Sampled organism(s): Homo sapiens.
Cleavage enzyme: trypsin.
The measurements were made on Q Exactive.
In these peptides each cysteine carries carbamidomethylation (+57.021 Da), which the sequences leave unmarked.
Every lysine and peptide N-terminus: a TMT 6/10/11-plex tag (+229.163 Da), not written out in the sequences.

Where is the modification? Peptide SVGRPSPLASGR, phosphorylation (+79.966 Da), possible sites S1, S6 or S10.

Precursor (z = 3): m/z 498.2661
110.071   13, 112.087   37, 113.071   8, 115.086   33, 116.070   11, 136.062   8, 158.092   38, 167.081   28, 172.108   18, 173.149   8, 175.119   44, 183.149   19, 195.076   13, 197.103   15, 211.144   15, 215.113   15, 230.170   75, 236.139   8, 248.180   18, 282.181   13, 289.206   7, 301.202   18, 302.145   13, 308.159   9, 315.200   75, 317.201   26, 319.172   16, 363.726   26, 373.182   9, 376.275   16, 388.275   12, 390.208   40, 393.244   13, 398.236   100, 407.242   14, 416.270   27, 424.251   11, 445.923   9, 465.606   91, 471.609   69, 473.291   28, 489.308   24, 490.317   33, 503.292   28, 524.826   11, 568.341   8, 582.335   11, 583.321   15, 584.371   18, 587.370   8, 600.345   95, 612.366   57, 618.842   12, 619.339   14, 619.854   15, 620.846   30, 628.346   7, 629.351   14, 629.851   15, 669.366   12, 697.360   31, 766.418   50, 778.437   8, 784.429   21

Agreement with y4 at 390.208, y5 at 503.292 and y6 at 600.345 is found for S6 but not for S10. ion(s): b4^2+ at 315.200, b2 at 416.270 and b3 at 473.291 | fits: S6 | does not fit: S1. The modification is assigned to S6: SVGRPS[Phospho]PLASGR.

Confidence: 0.99
Annotated peaks: {"398.236": "b6-H3PO4^2+", "600.345": "y6", "465.606": "p-H3PO4^3+", "230.170": "cleaved tag", "315.200": "b4^2+", "612.366": "b4-NH3", "766.418": "y8-H3PO4", "175.119": "y1", "390.208": "y4", "158.092": "y1-NH3", "112.087": "immonium R-NH3", "473.291": "b3", "503.292": "y5", "416.270": "b2", "363.726": "b5^2+", "317.201": "b1", "183.149": "int. PL-CO", "319.172": "y3", "211.144": "int. PL", "215.113": "y2-NH3", "583.321": "y6-NH3", "282.181": "int. PLA", "302.145": "y3-NH3", "388.275": "a2", "669.366": "y7-H3PO4", "582.335": "y6-H2O", "373.182": "y4-NH3", "289.206": "a1"}